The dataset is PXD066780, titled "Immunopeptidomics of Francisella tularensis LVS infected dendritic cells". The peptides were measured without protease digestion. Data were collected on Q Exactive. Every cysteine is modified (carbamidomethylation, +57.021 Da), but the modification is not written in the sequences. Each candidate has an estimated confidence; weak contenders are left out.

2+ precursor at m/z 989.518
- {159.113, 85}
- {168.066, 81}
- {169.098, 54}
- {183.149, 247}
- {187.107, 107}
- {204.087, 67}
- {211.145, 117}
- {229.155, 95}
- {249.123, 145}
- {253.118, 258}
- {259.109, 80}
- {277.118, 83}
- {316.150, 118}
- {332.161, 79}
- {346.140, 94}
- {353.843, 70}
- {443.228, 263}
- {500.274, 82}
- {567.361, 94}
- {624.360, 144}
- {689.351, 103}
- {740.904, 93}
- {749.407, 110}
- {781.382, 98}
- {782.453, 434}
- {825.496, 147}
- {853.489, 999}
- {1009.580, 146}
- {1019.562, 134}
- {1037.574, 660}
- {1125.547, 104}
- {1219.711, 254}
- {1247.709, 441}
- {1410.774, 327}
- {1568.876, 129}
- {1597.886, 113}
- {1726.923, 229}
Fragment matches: {"b8": 853.489, "b10": 1037.574, "b12": 1247.709, "b7": 782.453, "b13": 1410.774, "y2": 253.118, "a12": 1219.711, "PL-CO internal": 183.149, "a8": 825.496, "a10": 1009.580, "EF-CO internal": 249.123, "b12++": 624.360, "b10-H2O": 1019.562, "SVE internal": 316.150, "PL internal": 211.145, "b14++": 749.407, "SV internal": 187.107, "y10": 1125.547, "PLYSVE internal": 689.351, "b5": 567.361, "SV-CO internal": 159.113, "EF internal": 277.118, "EF-H2O internal": 259.109, "AP internal": 169.098}
Call: TPRVLSQAPSPLYSVEFS, 0.90
Modified residues: none | Share of listed intensity explained: 78% | Cleavages seen: 8 of 17 | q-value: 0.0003 | Precursor neutral mass: 1977.021 Da | Stretches of unproven order: T1-L5, S6-Q7, P9-S10, P11-L12, V15-E16, F17-S18